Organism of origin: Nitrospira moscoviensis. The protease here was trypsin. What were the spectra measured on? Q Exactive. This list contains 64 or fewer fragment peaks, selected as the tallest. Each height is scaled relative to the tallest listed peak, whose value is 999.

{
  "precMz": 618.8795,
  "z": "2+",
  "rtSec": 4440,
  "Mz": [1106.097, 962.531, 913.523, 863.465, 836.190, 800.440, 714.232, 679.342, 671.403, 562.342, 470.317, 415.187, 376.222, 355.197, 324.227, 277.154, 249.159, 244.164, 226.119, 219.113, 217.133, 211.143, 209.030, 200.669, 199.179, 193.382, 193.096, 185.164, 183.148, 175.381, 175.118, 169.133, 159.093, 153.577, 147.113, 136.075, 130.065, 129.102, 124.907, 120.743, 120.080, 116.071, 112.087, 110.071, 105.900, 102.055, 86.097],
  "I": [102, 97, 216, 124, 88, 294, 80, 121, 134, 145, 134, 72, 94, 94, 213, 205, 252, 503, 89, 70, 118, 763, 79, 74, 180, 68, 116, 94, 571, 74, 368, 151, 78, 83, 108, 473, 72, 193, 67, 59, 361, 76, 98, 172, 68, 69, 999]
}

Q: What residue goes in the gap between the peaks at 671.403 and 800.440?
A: A residue mass of 129.043, that of glutamate (E), matches the observed gap of 129.037.

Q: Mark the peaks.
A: y1 = 147.113; y2 = 244.164; y6 = 671.403; y7 = 800.440; y8 = 913.523; y10++ = 562.342; b2 = 211.143; b3 = 324.227; y1-H2O = 129.102; y3-NH3 = 355.197; a2 = 183.148; QP internal = 226.119; imm. L/I = 86.097; imm. E = 102.055

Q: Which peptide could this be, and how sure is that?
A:
#1 IPLIESVLQPK | 99%

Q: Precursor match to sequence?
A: Calc. m/z 618.8817, error -3.6 ppm.

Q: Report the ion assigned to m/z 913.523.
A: For m/z 913.523, the assignment is y8: the last 8 residues (IESVLQPK), charge 1+.

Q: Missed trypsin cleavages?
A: No site was missed.

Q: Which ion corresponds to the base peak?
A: Assignment for m/z 86.097: imm. L/I, i.e. the immonium ion of leucine or isoleucine.